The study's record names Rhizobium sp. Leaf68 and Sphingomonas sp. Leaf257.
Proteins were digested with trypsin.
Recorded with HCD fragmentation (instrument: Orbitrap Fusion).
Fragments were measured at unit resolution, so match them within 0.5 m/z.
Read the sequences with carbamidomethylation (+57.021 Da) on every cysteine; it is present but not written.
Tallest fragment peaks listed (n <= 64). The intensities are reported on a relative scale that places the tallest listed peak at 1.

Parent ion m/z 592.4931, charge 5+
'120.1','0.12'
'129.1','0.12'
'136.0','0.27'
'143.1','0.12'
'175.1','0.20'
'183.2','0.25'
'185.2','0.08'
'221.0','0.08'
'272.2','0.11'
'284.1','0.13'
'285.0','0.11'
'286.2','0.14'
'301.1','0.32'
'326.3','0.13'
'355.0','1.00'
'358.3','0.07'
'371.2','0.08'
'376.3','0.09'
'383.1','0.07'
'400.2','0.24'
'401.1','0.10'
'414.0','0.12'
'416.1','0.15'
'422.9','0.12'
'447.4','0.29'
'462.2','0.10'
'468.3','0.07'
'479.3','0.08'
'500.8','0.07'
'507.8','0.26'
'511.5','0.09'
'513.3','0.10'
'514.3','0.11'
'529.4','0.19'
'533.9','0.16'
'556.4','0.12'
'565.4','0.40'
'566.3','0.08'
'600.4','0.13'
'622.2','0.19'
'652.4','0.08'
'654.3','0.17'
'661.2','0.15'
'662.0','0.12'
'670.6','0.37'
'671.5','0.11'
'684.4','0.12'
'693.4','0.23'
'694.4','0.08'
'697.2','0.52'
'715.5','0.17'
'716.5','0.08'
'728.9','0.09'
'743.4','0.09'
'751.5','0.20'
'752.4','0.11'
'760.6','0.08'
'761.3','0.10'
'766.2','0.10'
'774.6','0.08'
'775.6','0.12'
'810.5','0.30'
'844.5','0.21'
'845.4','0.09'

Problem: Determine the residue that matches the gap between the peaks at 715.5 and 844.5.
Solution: Between the peaks lies a gap of 129.0, matching glutamate (E), for which the residue mass is 129.0.

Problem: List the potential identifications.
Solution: YHVIETEGGHM[Oxidation]DYAPLDGIEDAILKR
Reliability: 0.99

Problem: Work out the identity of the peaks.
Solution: imm. Y = 136.0, y1 = 175.1, y2-17 = 286.2, b2 = 301.1, y6^2 = 358.3, b3-17 = 383.1, b3 = 400.2, y3 = 416.1, y7^2 = 422.9, y8^2 = 479.3, y9^2 = 507.8, b4 = 513.3, y4 = 529.4, y10^2 = 565.4, y5 = 600.4, y12^2 = 670.6, b12^2 = 693.4, y6 = 715.5, y6 13C = 716.5, b6 = 743.4, b14^2 = 810.5, y7 = 844.5, y7 13C = 845.4